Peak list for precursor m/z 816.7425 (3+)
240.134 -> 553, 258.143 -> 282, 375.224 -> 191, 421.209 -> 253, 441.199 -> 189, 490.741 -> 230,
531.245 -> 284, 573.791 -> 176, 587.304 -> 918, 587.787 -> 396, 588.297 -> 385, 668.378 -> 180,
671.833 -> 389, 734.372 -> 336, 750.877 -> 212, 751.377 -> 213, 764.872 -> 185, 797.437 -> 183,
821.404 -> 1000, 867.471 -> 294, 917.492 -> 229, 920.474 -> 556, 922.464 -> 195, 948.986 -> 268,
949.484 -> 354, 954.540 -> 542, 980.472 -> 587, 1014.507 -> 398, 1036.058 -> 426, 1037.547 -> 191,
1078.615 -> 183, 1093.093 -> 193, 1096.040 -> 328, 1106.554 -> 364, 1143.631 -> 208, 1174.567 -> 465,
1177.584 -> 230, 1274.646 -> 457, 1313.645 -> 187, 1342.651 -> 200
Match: [Carbamyl]-TLYMSHRELPAWVSFPDVEK
Chance of being right: 0.99
Close rivals: none found
Mods: carbamylation on the N-terminus
Formula: C112H166N28O32S
Source protein: Extended synaptotagmin-1 (ESYT1, Q9BSJ8)
Order not fixed by the main ion series: T1-L2, S5-E8, P16-D17, V18-K20
Interpreted peaks:
b2-H2O: 240.134
b2: 258.143
y3: 375.224
b3: 421.209
internal PDVE: 441.199
b8 2+: 531.245
y5: 587.304
b9 2+: 587.787
b11 2+: 671.833
y6: 734.372
b12 2+: 764.872
y7: 821.404
y8: 920.474
y16 2+: 948.986
y16 2+ M+1: 949.484
y17 2+: 1014.507
y18 2+: 1096.040
y9: 1106.554
b9: 1174.567
y10: 1177.584
y11: 1274.646
b11: 1342.651

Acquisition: The sample comes from Homo sapiens. Conditions of this sample: strain: U2OS; treatment: hydroxyurea; time: 24 h; extract: His10-SUMO-2 conjugate purification (denaturing). Peptides were generated by digestion with trypsin. MS2 fragmentation method: HCD.